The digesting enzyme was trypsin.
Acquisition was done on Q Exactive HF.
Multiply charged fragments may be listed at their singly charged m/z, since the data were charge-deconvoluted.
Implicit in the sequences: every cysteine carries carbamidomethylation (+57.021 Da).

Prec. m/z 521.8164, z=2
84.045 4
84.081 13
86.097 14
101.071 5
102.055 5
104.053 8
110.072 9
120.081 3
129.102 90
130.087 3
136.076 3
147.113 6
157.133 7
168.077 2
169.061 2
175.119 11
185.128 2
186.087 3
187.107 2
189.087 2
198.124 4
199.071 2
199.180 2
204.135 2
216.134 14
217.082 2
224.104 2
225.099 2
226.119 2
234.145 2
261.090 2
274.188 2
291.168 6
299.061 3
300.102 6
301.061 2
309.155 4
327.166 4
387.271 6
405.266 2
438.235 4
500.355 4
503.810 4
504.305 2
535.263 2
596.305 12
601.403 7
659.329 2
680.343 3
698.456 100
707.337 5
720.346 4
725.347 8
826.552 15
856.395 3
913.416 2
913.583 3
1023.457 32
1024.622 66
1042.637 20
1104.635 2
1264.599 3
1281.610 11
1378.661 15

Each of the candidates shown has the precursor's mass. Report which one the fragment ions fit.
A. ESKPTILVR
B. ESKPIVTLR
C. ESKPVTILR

(A)

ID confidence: 99%
Assigned peaks: 175.119 y1, 274.188 y2, 387.271 y3, 500.355 y4, 601.403 y5, 698.456 y6, 826.552 y7, 913.583 y8, 217.082 b2, 405.266 y7-NH3²⁺, 199.071 b2-H2O, 327.166 b3-H2O, 102.055 a1, 189.087 a2, 84.045 immonium E-H2O, 84.081 immonium K-NH3, 86.097 immonium L/I